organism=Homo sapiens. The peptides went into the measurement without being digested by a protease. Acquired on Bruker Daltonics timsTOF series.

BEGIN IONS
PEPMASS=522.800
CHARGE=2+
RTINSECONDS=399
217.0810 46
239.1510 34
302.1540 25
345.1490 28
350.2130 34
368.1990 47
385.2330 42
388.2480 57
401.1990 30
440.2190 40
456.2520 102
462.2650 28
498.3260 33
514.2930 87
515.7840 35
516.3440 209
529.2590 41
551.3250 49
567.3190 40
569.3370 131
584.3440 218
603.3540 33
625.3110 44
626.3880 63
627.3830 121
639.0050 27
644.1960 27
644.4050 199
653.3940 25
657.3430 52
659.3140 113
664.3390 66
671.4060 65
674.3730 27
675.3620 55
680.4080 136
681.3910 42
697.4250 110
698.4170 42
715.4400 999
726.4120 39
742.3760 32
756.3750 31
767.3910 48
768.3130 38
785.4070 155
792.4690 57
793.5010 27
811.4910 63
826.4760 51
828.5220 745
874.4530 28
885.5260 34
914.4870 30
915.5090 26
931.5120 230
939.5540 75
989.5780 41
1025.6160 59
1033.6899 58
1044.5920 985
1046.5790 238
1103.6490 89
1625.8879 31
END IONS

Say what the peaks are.
217.08 -> b2; 388.25 -> y3; 401.20 -> b4; 456.25 -> internal-AQKQ; 514.29 -> prec-NH3^2; 516.34 -> y4; 529.26 -> b5; 627.38 -> y5-NH3; 644.41 -> y5; 657.34 -> b6; 698.42 -> y6-NH3; 715.44 -> y6; 767.39 -> b7-H2O; 785.41 -> b7; 811.49 -> y7-NH3; 828.52 -> y7; 939.55 -> y8-H2O; 1044.59 -> prec

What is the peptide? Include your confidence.
SEIAQKQKL, probability 99%

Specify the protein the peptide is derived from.
Alpha-parvin (PARVA, Q9NVD7), residues 149 to 157.

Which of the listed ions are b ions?
b2, b4, b5, b6 and b7.